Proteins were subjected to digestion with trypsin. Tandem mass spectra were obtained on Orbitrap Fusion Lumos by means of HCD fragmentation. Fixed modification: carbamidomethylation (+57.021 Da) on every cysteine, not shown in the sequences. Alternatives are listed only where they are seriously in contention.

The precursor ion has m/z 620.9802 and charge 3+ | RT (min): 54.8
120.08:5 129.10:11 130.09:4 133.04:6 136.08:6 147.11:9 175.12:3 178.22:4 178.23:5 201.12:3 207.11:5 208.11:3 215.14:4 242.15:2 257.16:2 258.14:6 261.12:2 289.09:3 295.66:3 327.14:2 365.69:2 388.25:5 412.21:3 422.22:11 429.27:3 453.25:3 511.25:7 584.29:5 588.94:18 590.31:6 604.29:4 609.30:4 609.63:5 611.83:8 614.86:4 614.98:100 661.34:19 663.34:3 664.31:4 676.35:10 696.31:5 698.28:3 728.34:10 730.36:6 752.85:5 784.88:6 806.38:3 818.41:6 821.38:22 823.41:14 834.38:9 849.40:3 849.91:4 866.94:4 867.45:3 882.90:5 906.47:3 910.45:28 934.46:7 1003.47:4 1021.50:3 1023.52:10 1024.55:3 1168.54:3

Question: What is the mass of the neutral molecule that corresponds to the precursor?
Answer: The value is 1859.919 Da, the product of (m/z − 1.00728) and 3.

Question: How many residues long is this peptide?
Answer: The peptide is 16 residues long.

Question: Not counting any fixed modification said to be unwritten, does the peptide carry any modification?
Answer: No, nothing to report.

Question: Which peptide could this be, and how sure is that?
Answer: QPGRPAACLSFCQLQK
Probability correct: 0.99

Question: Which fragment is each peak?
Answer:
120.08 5 imm(F)
129.10 11 y_1-H2O
130.09 4 y_1-NH3
133.04 6 imm(C(cam))
136.08 6 unassigned
147.11 9 y_1
175.12 3 unassigned
178.22 4 unassigned
178.23 5 unassigned
201.12 3 int. LS
207.11 5 unassigned
208.11 3 b_2-H2O
215.14 4 unassigned
242.15 2 int. QL
257.16 2 y_2-H2O
258.14 6 y_2-NH3
261.12 2 unassigned
289.09 3 unassigned
295.66 3 b_6-NH3 2+
327.14 2 unassigned
365.69 2 unassigned
388.25 5 y_3
412.21 3 y_6 2+
422.22 11 b_4-NH3
429.27 3 unassigned
453.25 3 unassigned
511.25 7 b_10-NH3 2+
584.29 5 b_11-H2O 2+
588.94 18 unassigned
590.31 6 b_6-NH3
604.29 4 unassigned
609.30 4 unassigned
609.63 5 unassigned
611.83 8 unassigned
614.86 4 unassigned
614.98 100 p-H2O 3+
661.34 19 b_7-NH3
663.34 3 unassigned
664.31 4 b_12-H2O 2+
676.35 10 y_5
696.31 5 unassigned
698.28 3 unassigned
728.34 10 b_13-H2O 2+
730.36 6 unassigned
752.85 5 unassigned
784.88 6 b_14-H2O 2+
806.38 3 y_6-NH3
818.41 6 y_14 2+
821.38 22 b_8-NH3
823.41 14 y_6
834.38 9 unassigned
849.40 3 b_15-NH3 2+
849.91 4 unassigned
866.94 4 y_15 2+
867.45 3 unassigned
882.90 5 unassigned
906.47 3 unassigned
910.45 28 y_7
934.46 7 b_9-NH3
1003.47 4 unassigned
1021.50 3 b_10-NH3
1023.52 10 y_8
1024.55 3 unassigned
1168.54 3 b_11-NH3